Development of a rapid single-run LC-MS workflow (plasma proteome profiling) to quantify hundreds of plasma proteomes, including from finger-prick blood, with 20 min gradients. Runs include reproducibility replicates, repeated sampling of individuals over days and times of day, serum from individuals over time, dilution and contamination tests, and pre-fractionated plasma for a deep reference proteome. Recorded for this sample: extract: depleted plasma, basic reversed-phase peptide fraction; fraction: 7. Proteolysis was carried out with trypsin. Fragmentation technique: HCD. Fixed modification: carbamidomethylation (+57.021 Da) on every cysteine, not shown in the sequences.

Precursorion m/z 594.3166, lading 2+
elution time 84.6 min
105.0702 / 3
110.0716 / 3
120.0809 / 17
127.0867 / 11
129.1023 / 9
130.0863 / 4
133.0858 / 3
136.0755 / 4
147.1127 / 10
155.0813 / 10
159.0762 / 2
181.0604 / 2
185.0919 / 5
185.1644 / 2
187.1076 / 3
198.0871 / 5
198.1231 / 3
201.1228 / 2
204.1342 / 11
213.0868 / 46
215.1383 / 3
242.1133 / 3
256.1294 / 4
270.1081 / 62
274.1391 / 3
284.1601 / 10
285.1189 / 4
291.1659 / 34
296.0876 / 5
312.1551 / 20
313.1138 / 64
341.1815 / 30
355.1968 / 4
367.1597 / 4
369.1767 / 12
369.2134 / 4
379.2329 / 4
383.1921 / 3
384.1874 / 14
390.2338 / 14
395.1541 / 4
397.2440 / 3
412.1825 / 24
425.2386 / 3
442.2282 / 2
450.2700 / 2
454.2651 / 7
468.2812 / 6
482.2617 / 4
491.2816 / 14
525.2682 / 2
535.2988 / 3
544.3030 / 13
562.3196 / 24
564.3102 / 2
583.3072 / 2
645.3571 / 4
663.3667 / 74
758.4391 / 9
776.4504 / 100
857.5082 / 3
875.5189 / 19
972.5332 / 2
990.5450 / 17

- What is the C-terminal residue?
  Lysine, i.e. K.

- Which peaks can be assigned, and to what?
  147.11	y1 +K
204.13	y2 +G
291.17	y3 +S
390.23	y4 +V
491.28	y5 +T
562.32	y6 +A
663.37	y7 +T
776.45	y8 +L
875.52	y9 +V
990.55	y10 +D
544.30	y11++ +P
198.09	b2 +[Carbamyl]-GP
313.11	b3 +D
412.18	b4 +V
525.27	b5 +L
129.10	y1-H2O
130.09	y1-NH3
187.11	y2-NH3
274.14	y3-NH3
645.36	y7-H2O
758.44	y8-H2O
857.51	y9-H2O
972.53	y10-H2O
535.30	y11-H2O++
285.12	a3
384.19	a4
185.09	internal PD-CO
201.12	internal TV
213.09	internal PD
215.14	internal LT
312.16	internal PDV
425.24	internal PDVL

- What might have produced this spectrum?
  [Carbamyl]-GPDVLTATVSGK (confident, 99%)

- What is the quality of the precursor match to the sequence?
  The deviation from the calculated m/z of 594.3170 is -0.6 ppm.

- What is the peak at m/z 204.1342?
  Peak m/z 204.1342 -> y2: the last 2 residues (GK), charge 1+.

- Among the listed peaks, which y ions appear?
  y1, y2, y3, y4, y5, y6, y7, y8, y9, y10 and y11.